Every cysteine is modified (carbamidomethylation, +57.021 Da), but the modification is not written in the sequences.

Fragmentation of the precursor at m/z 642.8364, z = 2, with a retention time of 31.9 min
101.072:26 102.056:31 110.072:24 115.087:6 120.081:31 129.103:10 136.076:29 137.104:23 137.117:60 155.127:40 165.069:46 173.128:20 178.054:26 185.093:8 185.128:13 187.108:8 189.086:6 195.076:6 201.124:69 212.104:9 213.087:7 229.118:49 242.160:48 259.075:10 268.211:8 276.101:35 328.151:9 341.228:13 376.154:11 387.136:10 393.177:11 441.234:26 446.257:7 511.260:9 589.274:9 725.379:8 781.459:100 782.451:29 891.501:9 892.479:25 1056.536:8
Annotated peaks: 155.13 [y1], 242.16 [y2], 341.23 [y3], 781.46 [y7], 1056.54 [y9], 229.12 [b2], 376.15 [b3], 137.12 [y1-18], 891.50 [y8-18], 892.48 [y8-17], 446.26 [y8-18^2], 201.12 [a2], 187.11 [internal-VS], 276.10 [internal-M[Oxidation]Q], 328.15 [internal-PTE], 441.23 [internal-PTEL], 101.07 [Q immonium], 102.06 [E immonium]
Ranking:
1) VEM[Oxidation]QPTELVSK[Label:13C(6)15N(2)] (confidence 99%)
Modified residues: oxidation on M3 and a heavy SILAC label on K11 | Chemical formula: C48[13C]6H93N11[15N]2O20S | Calculated monoisotopic mass: 1283.6523 Da | Matched intensity: 62% | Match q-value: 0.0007 | Protein match: Band 4.1-like protein 2 (EPB41L2, O43491) | Precursor neutral mass: 1283.658 Da

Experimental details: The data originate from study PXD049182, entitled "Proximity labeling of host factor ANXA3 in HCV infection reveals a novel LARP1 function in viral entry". The sample: organism: Homo sapiens; hepatitis C virus; strain: Huh7.5; material: cell lysate streptavidin pull-down; extract: biotinylated proteins, streptavidin enrichment, in-gel trypsin digest. Protease for the digest: trypsin. Fragmentation: HCD; instrument: Q Exactive.